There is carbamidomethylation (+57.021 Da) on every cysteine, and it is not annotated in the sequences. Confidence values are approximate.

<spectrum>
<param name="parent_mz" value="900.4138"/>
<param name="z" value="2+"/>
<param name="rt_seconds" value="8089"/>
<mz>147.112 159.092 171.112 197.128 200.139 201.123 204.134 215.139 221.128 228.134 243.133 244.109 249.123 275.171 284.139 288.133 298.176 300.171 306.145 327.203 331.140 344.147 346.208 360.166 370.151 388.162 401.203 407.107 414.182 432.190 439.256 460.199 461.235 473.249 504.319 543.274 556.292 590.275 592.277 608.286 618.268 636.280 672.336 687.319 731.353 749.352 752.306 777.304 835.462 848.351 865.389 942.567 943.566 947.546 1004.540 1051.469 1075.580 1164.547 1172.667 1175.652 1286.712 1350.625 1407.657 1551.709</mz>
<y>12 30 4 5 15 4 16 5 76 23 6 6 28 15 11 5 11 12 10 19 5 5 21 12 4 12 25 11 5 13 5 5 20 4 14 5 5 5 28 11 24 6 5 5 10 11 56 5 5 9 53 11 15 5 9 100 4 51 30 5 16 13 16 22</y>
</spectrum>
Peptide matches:
1. TFGSGWIWLCMDAAGK | confident
Modifications: only the fixed ones
Formula: C82H118N20O22S2
Calculated mass: 1798.8171 Da
Intensity explained: 68%
Protein match: Superoxide dismutase (B9G79_01500, A0A1Z3N4C7)
Residues the ladder does not order: T1-F2
Peak identities: y(9) at 1051.469, a(2) at 221.128, y(7) at 752.306, y(8) at 865.389, y(10) at 1164.547, immonium W at 159.092, b(2) at 249.123, y(6) at 592.277, b(6)-18 at 618.268, y(14) at 1551.709, y(4) at 346.208, y(5) at 461.235, y(12) at 1407.657, y(2) at 204.134, y(3) at 275.171, y(11) at 1350.625, b(5)-18 at 432.190, y(1) at 147.112, int. WI at 300.171, int. GSGW at 388.162, a(6) at 608.286, int. CMD at 407.107, b(3) at 306.145, b(7)-18 at 731.353, b(6) at 636.280, int. GW at 244.109, b(3)-18 at 288.133, int. SGW at 331.140, int. WLC at 460.199, int. GWIW at 543.274

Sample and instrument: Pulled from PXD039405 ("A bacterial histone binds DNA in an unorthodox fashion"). The sample: organism: Bdellovibrio bacteriovorus; material: cells; extract: whole cell extract; method: Q Exactive, HCD, 120 min gradient. The protein sample was treated with trypsin for digestion. The peptide ions were fragmented by HCD.